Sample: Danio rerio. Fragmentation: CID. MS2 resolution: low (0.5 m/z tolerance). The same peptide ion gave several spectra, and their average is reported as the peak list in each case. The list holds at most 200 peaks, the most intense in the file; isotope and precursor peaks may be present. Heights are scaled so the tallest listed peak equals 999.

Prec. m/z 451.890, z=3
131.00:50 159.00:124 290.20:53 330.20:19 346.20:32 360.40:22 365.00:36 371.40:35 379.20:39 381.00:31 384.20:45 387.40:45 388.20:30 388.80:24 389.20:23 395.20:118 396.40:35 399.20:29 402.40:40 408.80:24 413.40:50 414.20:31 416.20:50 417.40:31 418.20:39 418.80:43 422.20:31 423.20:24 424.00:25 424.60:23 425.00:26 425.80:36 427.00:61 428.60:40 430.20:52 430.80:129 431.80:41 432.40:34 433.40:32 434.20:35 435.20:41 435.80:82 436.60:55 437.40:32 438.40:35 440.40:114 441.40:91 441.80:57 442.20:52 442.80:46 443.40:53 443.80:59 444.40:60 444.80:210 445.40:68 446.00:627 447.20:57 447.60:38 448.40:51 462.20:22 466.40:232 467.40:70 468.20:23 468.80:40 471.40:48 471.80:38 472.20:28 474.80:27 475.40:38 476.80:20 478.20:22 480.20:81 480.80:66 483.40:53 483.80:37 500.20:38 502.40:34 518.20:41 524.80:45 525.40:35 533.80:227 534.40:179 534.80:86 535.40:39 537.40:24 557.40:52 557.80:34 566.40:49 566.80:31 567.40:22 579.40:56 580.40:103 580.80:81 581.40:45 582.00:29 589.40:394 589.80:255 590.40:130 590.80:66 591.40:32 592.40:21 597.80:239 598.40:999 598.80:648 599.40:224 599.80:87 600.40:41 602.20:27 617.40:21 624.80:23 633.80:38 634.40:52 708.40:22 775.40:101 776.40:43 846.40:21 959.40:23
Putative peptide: SAETEKELATM(+15.99)K - 0.99
Modifications: oxidation on M11; Elemental formula: C55H96N14O23S; Share of listed intensity explained: 38%; Order not shown by the fragments: S1-A2, T4-E5, T10-K12
Annotated peaks: 395.20 is y3 | 466.40 is y4 | 579.40 is y5 | 708.40 is y6 | 533.80 is y9^2+ | 598.40 is y10^2+ | 159.00 is b2 | 518.20 is b5 | 775.40 is b7 | 444.80 is b8^2+ | 959.40 is b9 | 480.20 is b9^2+ | 589.40 is y10-H2O^2+ | 435.80 is b8-H2O^2+ | 446.00 is parent-H2O^3+ | 396.40 is y3 isotope | 467.40 is y4 isotope | 776.40 is b7 isotope